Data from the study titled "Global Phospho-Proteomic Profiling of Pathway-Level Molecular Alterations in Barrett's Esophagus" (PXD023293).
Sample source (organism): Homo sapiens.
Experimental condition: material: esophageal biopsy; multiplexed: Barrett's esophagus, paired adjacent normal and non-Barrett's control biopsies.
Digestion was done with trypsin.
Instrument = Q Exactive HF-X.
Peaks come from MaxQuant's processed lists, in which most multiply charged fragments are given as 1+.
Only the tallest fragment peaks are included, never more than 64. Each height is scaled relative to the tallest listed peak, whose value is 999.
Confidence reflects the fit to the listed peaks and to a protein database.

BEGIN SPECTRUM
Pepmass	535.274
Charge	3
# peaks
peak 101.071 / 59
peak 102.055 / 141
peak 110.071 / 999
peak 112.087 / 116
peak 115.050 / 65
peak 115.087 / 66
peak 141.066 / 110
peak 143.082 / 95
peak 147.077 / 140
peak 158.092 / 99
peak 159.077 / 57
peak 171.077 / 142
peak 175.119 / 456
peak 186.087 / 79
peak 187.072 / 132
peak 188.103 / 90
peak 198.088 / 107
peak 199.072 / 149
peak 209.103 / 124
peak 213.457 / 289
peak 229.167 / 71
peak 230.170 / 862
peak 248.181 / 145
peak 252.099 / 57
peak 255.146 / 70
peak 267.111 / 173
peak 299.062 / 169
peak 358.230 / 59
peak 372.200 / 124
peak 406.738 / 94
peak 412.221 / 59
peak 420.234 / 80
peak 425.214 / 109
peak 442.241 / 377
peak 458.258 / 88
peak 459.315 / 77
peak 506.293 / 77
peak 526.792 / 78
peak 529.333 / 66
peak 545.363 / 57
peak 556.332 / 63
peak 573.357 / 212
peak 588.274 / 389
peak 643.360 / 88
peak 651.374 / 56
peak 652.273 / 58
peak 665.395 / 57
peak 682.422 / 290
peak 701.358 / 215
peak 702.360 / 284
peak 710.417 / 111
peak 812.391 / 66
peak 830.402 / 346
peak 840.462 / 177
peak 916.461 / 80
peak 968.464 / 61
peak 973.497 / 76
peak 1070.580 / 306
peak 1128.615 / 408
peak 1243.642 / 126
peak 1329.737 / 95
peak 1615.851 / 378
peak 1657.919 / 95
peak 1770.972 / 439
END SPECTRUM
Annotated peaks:
- y1, 175.119
- y5, 652.273
- b3, 573.357
- b4, 710.417
- b5²⁺, 420.234
- y1-NH3, 158.092
- y3-CH4SO, 372.200
- y5-CH4SO, 588.274
- y6-CH4SO, 701.358
- y7-CH4SO, 830.402
- b2-H2O, 198.088
- b2-NH3, 199.072
- b3-NH3, 556.332
- a2, 188.103
- a3, 545.363
- a4, 682.422
- Imm-E, 102.055
- Imm-H, 110.071
- Imm-R-NH3, 112.087
- cleaved tag, 230.170
Shortlist:
* NTK(tmt)HEISEM(ox)NR (0.99)
Modifications: a TMT 6/10/11-plex tag on K3 and oxidation on M9; Chemical formula: C62[13C]4H111N20[15N]O23S; Backbone bonds with an ion: 5 of 10; Protein: Keratin, type II cytoskeletal 5 (KRT5, P13647); Residues whose order the peaks leave open: N1-K3, S7-N10